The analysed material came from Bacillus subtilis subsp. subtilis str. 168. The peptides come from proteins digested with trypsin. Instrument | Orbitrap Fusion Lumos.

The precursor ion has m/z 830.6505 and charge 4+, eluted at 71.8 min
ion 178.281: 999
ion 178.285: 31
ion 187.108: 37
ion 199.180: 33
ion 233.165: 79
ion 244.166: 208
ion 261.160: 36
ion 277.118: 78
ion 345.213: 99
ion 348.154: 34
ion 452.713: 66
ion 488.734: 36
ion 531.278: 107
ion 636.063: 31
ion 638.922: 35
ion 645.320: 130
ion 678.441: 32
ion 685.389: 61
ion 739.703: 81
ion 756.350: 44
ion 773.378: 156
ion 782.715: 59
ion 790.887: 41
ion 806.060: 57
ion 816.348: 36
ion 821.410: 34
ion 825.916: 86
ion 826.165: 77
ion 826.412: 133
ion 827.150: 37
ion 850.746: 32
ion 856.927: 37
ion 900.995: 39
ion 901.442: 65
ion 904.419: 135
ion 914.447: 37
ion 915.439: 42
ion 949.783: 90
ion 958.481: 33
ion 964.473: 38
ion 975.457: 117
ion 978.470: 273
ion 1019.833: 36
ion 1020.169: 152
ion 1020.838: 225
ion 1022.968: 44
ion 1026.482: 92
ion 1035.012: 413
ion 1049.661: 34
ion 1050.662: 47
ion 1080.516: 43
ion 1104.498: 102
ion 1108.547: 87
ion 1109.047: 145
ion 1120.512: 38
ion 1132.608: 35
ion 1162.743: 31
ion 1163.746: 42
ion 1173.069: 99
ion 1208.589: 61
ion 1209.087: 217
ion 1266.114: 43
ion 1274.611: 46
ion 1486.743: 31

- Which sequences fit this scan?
  VSLGDKEFEDAVTIHADQIFEAMQNGETPK (99%)

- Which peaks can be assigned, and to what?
  b19 2+	1035.012
b18 2+	978.470
y2	244.166
y7	773.378
b20 2+ 13C	1109.047
y8	904.419
y6	645.320
y9	975.457
y5	531.278
y10	1104.498
y3	345.213
b21 2+	1173.069
b20 2+	1108.547
internal-IF-CO	233.165
internal-EF	277.118
y8 2+	452.713
b22 2+	1208.589
b22 3+	806.060
y7-NH3	756.350
b10	1120.512
b17 2+	914.447
b2	187.108
b16 2+	856.927
internal-IF	261.160
b15 2+	821.410
internal-FEA	348.154
b14-H2O	1486.743

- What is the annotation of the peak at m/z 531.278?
  It is y5 at m/z 531.278: the last 5 residues (GETPK), charge 1+.